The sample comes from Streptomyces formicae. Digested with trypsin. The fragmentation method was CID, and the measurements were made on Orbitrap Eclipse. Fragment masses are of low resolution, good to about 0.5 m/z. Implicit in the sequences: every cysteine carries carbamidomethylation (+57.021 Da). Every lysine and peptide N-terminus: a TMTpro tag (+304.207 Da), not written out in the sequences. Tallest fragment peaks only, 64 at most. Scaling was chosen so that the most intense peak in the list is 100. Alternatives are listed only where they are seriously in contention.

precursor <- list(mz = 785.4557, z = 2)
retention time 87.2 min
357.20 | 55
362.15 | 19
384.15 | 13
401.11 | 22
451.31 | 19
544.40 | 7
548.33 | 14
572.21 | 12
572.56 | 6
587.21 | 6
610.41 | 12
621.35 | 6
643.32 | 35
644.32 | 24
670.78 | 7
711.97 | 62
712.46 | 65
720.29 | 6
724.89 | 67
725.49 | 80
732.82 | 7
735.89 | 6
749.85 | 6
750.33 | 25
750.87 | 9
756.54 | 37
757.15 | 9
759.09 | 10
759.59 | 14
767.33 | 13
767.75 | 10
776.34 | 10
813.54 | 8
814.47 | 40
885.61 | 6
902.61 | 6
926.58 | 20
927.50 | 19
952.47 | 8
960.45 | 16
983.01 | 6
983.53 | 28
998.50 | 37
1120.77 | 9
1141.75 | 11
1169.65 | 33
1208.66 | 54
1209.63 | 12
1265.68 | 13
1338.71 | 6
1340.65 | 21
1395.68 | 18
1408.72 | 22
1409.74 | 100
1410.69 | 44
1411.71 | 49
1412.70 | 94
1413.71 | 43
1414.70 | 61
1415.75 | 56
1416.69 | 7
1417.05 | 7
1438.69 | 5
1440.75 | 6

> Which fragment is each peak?
401.11 -> y3, 587.21 -> y4, 644.32 -> y5, 814.47 -> y7, 927.50 -> y8, 998.50 -> y9, 1208.66 -> y11, 362.15 -> b1, 572.21 -> b3, 643.32 -> b4, 756.54 -> b5, 813.54 -> b6, 926.58 -> b7, 983.53 -> b8, 1169.65 -> b9, 1395.68 -> b11, 384.15 -> y3-17, 544.40 -> a3, 776.34 -> p-18^2+, 1209.63 -> y11 M+1

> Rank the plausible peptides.
GPIAIGIGWPER
How sure: 99%
Competing matches: none close

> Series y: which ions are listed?
y3, y4, y5, y7, y8, y9 and y11.